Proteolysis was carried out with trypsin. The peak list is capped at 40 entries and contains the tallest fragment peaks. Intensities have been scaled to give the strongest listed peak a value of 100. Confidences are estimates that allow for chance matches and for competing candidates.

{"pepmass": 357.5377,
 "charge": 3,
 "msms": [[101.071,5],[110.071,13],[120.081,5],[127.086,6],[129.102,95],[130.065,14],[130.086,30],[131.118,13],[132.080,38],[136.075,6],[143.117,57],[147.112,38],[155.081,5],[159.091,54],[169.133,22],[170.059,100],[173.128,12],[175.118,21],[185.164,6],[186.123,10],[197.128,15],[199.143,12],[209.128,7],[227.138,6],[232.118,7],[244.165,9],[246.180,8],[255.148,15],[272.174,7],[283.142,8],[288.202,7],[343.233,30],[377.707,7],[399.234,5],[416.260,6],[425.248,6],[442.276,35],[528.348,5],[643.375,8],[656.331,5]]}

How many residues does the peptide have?
Its length is 9 residues.

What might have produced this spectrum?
{"WLQDGKPVK": "99%"}

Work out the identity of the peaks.
y1-H2O (129.102) | imm W (159.091) | y1 (147.112) | y1-NH3 (130.086) | y3 (343.233) | y2 (246.180) | y6 (643.375) | a2 (272.174) | y7-NH3++ (377.707) | imm Q (101.071) | y5 (528.348)